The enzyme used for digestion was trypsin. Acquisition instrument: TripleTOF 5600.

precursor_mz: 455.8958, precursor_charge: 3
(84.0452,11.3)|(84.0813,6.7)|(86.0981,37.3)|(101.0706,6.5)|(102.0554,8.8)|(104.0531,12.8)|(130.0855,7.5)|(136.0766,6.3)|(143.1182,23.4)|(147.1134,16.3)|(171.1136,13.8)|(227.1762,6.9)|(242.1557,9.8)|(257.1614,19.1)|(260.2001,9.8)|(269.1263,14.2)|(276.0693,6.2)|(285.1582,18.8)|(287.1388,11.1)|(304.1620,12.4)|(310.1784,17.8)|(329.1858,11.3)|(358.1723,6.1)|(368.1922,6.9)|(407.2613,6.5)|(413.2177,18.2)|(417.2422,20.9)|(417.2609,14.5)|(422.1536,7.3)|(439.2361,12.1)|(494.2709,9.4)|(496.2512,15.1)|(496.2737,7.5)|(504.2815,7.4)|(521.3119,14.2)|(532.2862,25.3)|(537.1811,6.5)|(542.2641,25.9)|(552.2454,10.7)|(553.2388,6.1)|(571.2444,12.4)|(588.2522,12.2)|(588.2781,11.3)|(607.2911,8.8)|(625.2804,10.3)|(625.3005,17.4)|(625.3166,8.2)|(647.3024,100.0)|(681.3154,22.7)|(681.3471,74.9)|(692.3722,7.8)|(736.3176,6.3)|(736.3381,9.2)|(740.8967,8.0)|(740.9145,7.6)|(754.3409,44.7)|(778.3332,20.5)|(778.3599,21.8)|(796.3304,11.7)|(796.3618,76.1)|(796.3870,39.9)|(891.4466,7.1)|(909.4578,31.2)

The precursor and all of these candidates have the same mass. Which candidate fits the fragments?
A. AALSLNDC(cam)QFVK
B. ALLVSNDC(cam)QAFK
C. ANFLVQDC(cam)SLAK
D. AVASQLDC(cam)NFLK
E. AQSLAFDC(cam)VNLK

Choice D, AVASQLDC(cam)NFLK. Matched b and y ions by option: 4 for A, 1 for B, 1 for C, 9 for D and 3 for E.

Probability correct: 99%
Marked peaks:
y1	147.1134
y2	260.2001
y3	407.2613
y4	521.3119
y5	681.3471
y6	796.3618
y7	909.4578
b2	171.1136
b3	242.1557
b4	329.1858
y1-NH3	130.0855
y4-NH3	504.2815
y6-H2O	778.3599
y7-H2O	891.4466
b5-H2O	439.2361
a2	143.1182
internal ASQ-H2O	269.1263
internal ASQ	287.1388
internal C(cam)NF	422.1536
internal DC(cam)NF	537.1811
imm. Q-NH3	84.0452
imm. K-NH3	84.0813
imm. L/I	86.0981
imm. Q	101.0706